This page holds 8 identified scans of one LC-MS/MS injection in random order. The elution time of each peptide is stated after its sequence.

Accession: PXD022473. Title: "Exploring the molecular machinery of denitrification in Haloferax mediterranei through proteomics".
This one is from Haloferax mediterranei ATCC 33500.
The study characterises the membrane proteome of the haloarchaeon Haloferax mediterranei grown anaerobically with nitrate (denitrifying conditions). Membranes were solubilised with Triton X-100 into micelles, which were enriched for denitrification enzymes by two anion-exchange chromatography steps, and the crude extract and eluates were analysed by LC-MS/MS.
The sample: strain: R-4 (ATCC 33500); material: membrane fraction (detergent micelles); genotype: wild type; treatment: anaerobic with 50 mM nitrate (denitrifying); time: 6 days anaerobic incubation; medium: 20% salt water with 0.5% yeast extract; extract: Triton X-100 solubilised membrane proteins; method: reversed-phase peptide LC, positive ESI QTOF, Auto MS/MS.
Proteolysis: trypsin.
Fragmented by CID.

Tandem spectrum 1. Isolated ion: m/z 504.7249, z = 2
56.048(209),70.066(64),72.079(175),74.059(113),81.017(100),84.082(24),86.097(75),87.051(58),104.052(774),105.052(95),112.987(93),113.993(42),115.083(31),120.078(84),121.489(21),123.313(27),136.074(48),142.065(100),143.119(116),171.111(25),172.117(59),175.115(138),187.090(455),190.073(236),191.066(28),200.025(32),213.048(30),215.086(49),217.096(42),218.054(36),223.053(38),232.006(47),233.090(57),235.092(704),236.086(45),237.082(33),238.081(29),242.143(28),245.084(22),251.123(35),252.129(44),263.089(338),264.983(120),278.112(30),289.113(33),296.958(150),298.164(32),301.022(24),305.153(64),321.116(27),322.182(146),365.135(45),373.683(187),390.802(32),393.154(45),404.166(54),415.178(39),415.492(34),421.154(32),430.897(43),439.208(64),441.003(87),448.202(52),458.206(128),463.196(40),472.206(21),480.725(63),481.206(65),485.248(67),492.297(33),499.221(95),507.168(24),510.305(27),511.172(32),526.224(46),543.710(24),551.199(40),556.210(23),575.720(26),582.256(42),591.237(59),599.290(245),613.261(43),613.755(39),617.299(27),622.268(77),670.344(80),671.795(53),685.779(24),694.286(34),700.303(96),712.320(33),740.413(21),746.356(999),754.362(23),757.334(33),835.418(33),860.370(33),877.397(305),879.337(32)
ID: MMFNYFR (confident, 99%)
Fragment ions: y5 at 746.356; Imm-M at 104.052; a2 at 235.092; b2 at 263.089; y6 at 877.397; y4 at 599.290; y5++ at 373.683; y2 at 322.182; y1 at 175.115; Imm-F at 120.078; y3 at 485.248; Imm-Y at 136.074; internal MFN at 393.154; y6-NH3 at 860.370; internal NY at 278.112; b4-NH3 at 507.168
Elution time: 70.0 minutes

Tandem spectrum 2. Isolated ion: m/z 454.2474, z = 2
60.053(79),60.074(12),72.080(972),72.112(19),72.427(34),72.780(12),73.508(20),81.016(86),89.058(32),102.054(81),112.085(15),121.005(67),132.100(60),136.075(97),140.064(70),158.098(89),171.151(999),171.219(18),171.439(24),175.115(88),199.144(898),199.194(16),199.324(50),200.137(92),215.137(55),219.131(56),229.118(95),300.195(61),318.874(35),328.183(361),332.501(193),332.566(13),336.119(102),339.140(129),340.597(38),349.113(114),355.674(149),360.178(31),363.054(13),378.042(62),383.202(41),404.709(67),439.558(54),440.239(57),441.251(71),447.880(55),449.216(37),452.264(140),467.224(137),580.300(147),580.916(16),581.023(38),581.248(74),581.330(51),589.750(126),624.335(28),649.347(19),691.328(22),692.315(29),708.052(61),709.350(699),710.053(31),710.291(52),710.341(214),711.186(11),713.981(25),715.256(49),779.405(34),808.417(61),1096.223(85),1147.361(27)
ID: VVELYER (probable, 90%)
Fragment ions: a2 at 171.151; Imm-V at 72.080; b2 at 199.144; y5 at 709.350; b3 at 328.183; y4 at 580.300; y3 at 467.224; Imm-Y at 136.075; internal VE at 229.118; Imm-E at 102.054; y6++ at 404.709; y6 at 808.417; a3 at 300.195; y3-H2O at 449.216; y5-NH3 at 692.315; y5-H2O at 691.328; Imm-R-NH3 at 112.085
Elution time: 34.8 minutes

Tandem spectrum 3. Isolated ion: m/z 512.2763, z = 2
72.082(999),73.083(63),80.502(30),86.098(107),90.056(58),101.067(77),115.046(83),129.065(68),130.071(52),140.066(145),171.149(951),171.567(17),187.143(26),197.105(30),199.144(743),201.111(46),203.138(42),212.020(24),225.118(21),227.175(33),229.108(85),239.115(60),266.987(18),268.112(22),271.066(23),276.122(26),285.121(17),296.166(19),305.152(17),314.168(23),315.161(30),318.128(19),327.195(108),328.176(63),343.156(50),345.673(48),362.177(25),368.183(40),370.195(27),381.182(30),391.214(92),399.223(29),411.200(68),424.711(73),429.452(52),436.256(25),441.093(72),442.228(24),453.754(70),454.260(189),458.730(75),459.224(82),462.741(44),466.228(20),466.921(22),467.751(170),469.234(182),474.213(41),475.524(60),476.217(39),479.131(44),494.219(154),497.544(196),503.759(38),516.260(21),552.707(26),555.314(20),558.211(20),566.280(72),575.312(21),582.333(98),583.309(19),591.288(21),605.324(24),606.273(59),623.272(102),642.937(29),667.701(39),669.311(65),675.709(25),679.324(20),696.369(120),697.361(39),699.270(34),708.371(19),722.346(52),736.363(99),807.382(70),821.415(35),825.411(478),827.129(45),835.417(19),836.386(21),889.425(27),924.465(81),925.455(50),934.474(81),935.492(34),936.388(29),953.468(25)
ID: VVENIHELA (confident, 99%)
Fragment ions: Imm-V at 72.082; a2 at 171.149; b2 at 199.144; y7 at 825.411; y4 at 469.234; b8++ at 467.751; y6 at 696.369; Imm-L/I at 86.098; y5 at 582.333; y8 at 924.465; y1 at 90.056; y8++ at 462.741; y2 at 203.138; parent-NH3++ at 503.759; b7 at 821.415; b4 at 442.228; y3-H2O at 314.168; b5 at 555.314
Elution time: 42.4 minutes

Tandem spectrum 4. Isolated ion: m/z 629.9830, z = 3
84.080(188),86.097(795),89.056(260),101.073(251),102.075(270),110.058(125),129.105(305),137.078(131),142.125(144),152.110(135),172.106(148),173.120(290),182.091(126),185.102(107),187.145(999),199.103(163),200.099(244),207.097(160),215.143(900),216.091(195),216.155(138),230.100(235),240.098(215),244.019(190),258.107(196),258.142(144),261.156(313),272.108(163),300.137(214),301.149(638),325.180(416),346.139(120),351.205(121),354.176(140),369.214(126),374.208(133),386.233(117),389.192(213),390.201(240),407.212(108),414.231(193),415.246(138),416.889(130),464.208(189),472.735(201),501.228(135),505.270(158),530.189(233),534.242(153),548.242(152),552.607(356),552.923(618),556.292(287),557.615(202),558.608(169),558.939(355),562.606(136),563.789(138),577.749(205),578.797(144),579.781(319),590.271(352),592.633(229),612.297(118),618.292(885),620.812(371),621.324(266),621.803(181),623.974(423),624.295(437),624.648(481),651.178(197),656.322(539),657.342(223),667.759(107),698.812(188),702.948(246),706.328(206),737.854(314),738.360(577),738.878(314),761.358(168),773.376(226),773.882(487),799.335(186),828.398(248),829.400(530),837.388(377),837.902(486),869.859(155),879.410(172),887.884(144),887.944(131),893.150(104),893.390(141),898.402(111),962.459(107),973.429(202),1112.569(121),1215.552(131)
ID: LTQAYAETLQEHLENK (confident, 99%)
Fragment ions: a2 at 187.145; b2 at 215.143; Imm-L/I at 86.097; internal TQA at 301.149; y11++ at 656.322; parent-H2O+++ at 623.974; y10++ at 620.812; y12++ at 737.854; y2 at 261.156; y9++ at 556.292; y14-H2O++ at 828.398; y3 at 390.201; y13++ at 773.376; b4 at 414.231; Imm-K-NH3 at 84.080; y15-NH3++ at 879.410; y14+++ at 558.608; y15++ at 887.944; y10-NH3++ at 612.297
Elution time: 57.9 minutes

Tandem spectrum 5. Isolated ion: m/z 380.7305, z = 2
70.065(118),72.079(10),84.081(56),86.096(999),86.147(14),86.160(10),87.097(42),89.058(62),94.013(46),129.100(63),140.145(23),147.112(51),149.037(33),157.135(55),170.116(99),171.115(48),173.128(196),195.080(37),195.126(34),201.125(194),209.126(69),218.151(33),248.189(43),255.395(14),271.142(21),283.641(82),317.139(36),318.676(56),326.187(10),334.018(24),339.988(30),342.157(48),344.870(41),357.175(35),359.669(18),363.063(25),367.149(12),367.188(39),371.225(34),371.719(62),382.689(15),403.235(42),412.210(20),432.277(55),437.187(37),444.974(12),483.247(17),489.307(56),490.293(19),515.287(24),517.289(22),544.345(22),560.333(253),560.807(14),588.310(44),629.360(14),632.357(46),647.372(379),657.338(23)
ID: ISAGTLAK (confident, 99%)
Fragment ions: Imm-L/I at 86.096; y7 at 647.372; y6 at 560.333; a2 at 173.128; b2 at 201.125; Imm-K-NH3 at 84.081; y5 at 489.307; y4 at 432.277; y1 at 147.112; y2 at 218.151; y7-H2O at 629.360
Elution time: 23.8 minutes

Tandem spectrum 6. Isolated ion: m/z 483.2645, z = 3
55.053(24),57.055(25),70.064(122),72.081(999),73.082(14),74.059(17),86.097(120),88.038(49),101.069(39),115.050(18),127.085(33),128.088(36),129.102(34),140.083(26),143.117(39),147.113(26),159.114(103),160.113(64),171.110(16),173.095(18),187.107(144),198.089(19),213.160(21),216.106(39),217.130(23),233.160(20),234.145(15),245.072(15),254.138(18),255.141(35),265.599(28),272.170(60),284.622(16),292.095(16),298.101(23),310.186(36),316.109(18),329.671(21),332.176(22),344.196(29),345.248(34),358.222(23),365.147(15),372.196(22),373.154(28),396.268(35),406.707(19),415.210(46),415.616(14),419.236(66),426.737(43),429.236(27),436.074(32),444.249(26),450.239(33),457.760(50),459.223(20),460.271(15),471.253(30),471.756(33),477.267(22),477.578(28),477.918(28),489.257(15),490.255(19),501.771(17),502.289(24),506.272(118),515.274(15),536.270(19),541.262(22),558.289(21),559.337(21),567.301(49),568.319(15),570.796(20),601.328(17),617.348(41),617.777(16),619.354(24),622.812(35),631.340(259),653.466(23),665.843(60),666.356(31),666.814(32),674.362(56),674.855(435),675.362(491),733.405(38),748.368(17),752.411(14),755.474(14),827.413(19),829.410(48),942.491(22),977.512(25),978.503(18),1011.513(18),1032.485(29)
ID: VSQRPFGGLSFPR (confident, 99%)
Fragment ions: Imm-V at 72.081; y12++ isotope at 675.362; y12++ at 674.855; y11++ at 631.340; b2 at 187.107; Imm-P at 70.064; Imm-L/I at 86.097; y4 at 506.272; a2 at 159.114; y3 at 419.236; y12-H2O++ at 665.843; y2 at 272.170; y10++ at 567.301; b8 at 829.410; b8++ at 415.210; internal GL-CO at 143.117; y7 at 733.405; y5++ at 310.186; y2-NH3 at 255.141; y12+++ at 450.239; b9++ at 471.756; y12-NH3++ at 666.356; parent-NH3+++ at 477.578; y9 at 977.512; y5 at 619.354; parent-H2O+++ at 477.267; internal SQR at 372.196; b8-NH3++ at 406.707; b10-H2O at 1011.513; internal GG at 115.050; internal GL at 171.110; b10++ at 515.274; b5 at 568.319; y9++ at 489.257
Elution time: 64.2 minutes

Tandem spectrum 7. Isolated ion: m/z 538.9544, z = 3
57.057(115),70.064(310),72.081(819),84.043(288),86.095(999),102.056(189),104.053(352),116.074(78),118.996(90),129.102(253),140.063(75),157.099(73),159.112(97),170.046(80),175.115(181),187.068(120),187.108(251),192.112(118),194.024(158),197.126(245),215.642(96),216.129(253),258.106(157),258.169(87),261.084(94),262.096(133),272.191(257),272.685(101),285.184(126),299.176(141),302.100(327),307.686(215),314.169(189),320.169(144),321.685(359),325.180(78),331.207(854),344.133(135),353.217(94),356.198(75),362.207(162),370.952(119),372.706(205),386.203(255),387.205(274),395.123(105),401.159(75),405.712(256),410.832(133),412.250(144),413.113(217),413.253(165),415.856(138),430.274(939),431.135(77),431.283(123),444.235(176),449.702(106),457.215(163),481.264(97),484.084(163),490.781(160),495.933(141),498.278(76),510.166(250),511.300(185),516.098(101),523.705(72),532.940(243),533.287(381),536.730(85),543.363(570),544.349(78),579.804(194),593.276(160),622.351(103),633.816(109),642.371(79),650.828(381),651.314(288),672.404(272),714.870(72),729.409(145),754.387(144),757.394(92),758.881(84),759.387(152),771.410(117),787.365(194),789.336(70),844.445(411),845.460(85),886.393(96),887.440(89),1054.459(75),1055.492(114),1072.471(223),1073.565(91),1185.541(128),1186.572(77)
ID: VSKPVMEDGEIVGVR (confident, 99%)
Fragment ions: Imm-L/I at 86.095; y4 at 430.274; y3 at 331.207; Imm-V at 72.081; y5 at 543.363; y8 at 844.445; parent-NH3+++ at 533.287; y12++ at 650.828; b6++ at 321.685; Imm-M at 104.053; internal EDG at 302.100; Imm-P at 70.064; Imm-E-H2O at 84.043; y6 at 672.404; b7++ at 386.203; b2 at 187.108; internal PV at 197.126; Imm-E at 102.056; y4-NH3 at 413.253; b4 at 412.250; b7-NH3 at 754.387; b7 at 771.410; b10-NH3 at 1055.492; b12-H2O++ at 633.816; a2 at 159.112; y4++ at 215.642; b6 at 642.371; y11-NH3 at 1186.572; y13++ at 714.870
Elution time: 49.4 minutes

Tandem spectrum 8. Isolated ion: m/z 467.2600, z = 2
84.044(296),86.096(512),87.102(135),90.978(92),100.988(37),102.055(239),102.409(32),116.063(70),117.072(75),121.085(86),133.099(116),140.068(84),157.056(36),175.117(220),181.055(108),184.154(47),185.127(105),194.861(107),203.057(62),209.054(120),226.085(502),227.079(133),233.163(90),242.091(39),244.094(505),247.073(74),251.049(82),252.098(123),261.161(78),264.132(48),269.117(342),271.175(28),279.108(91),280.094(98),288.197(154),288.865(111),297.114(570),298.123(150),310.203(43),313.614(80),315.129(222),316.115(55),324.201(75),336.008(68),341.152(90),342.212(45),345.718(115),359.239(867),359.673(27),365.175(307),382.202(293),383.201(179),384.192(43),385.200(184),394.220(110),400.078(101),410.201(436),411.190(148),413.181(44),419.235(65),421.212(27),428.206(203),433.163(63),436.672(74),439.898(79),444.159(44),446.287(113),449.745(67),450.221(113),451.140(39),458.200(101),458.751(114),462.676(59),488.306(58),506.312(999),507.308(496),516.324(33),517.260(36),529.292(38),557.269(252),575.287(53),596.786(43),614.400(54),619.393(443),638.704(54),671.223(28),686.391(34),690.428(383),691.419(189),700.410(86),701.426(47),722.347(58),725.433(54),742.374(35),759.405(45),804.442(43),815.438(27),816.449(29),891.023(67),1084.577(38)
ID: ENALFALR (confident, 98%)
Fragment ions: y4 at 506.312; y3 at 359.239; b3-H2O at 297.114; Imm-L/I at 86.096; b2 at 244.094; b2-H2O at 226.085; y5 at 619.393; b4-H2O at 410.201; y6 at 690.428; Imm-E-H2O at 84.044; b5-H2O at 557.269; a1 at 102.055; b3 at 315.129; y1 at 175.117; b4 at 428.206; b4-NH3 at 411.190; y6++ at 345.718; parent-NH3++ at 458.751; y7-NH3++ at 394.220; internal AL at 185.127; internal LF-CO at 233.163; internal LF at 261.161; b5 at 575.287; b7 at 759.405; y3-NH3 at 342.212; y5++ at 310.203; b7-NH3 at 742.374; y2-NH3 at 271.175
Elution time: 62.3 minutes